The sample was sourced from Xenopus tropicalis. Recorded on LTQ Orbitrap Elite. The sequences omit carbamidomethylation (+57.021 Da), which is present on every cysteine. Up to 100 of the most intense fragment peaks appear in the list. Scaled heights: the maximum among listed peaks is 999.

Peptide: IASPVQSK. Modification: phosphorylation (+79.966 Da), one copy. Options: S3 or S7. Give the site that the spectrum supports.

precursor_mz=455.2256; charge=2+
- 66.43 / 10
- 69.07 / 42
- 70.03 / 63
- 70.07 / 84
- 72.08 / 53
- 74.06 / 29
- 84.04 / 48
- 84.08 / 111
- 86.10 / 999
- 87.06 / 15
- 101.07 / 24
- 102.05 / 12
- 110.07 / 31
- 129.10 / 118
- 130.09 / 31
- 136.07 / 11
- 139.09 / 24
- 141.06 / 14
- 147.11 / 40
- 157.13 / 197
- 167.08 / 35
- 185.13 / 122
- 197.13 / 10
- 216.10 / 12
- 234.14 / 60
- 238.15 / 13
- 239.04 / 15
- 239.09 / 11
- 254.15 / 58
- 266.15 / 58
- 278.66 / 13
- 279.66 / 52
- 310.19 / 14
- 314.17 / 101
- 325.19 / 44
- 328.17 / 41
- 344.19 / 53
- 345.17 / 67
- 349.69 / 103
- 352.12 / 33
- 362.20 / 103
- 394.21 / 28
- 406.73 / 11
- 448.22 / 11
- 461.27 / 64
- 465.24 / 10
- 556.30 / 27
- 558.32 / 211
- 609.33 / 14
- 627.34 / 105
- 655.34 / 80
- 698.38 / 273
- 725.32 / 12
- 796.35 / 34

The position is S3, as in IAS[Phospho]PVQSK. The modification must be on S3, not on S7, to fit y3 at 362.20, y4 at 461.27 and y5 at 558.32.

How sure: 99%
Peaks accounted for: 147.11 [y1]; 234.14 [y2]; 362.20 [y3]; 461.27 [y4]; 558.32 [y5]; 279.66 [y5 2+]; 725.32 [y6]; 185.13 [b2]; 352.12 [b3]; 129.10 [y1-H2O]; 130.09 [y1-NH3]; 344.19 [y3-H2O]; 345.17 [y3-NH3]; 627.34 [y6-H3PO4]; 314.17 [y6-H3PO4 2+]; 698.38 [y7-H3PO4]; 349.69 [y7-H3PO4 2+]; 254.15 [b3-H3PO4]; 157.13 [a2]; 197.13 [int(PV)]; 216.10 [int(QS)]; 239.04 [int(AS[Phospho])]; 325.19 [int(PVQ)]; 70.07 [imm P]; 72.08 [imm V]; 84.04 [imm Q-NH3]; 84.08 [imm K-NH3]; 86.10 [imm L/I]; 101.07 [imm Q]